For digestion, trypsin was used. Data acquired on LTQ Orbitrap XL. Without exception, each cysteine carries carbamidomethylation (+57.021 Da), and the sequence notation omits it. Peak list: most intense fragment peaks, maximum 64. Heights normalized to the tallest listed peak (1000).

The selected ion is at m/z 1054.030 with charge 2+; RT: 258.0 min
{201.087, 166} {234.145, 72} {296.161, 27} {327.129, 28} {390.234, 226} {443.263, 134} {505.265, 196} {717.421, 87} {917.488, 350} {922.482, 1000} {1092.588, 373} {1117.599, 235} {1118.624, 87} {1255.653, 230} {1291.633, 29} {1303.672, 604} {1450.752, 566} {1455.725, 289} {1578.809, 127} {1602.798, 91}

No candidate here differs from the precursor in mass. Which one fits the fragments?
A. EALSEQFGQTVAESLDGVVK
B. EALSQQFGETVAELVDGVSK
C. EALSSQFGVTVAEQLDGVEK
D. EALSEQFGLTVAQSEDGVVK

Select B (EALSQQFGETVAELVDGVSK).

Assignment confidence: secure, 99%
Ions assigned: 201.087 (b(2)), 234.145 (y(2)), 296.161 (b(3)-H2O), 390.234 (y(4)), 505.265 (y(5)), 717.421 (y(7)), 917.488 (y(9)), 1117.599 (y(11)), 1303.672 (y(13)), 1450.752 (y(14)), 1578.809 (y(15)), 1602.798 (b(15))
Probably mixed in: YDLNFAEYGIPGLTFMTR/2 at m/z 1054.51, with 922.482 (y(8)), 1092.588 (y(10)), 1255.653 (y(11)), 1455.725 (y(13))